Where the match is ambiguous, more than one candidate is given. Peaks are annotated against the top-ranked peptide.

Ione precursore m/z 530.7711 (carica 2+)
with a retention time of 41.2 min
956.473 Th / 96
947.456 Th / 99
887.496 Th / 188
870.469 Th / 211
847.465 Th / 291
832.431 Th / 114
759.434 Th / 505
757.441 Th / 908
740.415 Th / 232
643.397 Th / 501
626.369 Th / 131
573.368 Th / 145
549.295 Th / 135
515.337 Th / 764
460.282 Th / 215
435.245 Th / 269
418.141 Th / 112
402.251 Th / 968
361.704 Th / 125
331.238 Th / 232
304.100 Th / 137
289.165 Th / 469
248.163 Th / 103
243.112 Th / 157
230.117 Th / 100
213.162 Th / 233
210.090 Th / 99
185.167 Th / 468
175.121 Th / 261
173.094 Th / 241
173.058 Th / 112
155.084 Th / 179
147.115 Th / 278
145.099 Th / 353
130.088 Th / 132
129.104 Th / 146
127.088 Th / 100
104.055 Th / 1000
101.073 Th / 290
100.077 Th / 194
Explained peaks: y1 (175.121) | y2 (289.165) | y3 (402.251) | y4 (515.337) | y5 (643.397) | y6 (757.441) | b2 (173.058) | b3 (304.100) | b4 (418.141) | y5-NH3 (626.369) | y6-NH3 (740.415) | NQ internal (243.112) | immonium Q (101.073) | immonium M (104.055)
Best candidate: DGMNQILNR
Match probability: 99%
PTMs: none
Formula: C42H73N15O15S
Monoisotopic mass: 1059.5131 Da
Precursor mass error: +13.7 ppm
Matched intensity: 54%
Bonds covered: 7 of 8
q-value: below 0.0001
Protein: Asp23/Gls24 family envelope stress response protein (KII88_03835, A0AB35FZB4)
Position in protein: 44-52
Taxon: Leuconostoc gelidum
Order not shown by the fragments: D1-G2
Looks chimeric with: ATQDALEALK, charge 2, m/z 530.29; its peaks: y1 (147.115) | b2 (173.094) | y3 (331.238) | y4 (460.282) | y5 (573.368) | y7 (759.434) | y8 (887.496)

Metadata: Sample conditions: material: bacterial cells; medium: meat simulation medium; time: exponential growth phase. The protease used was trypsin. The fragmentation method was HCD, and the measurements were made on Q Exactive HF-X.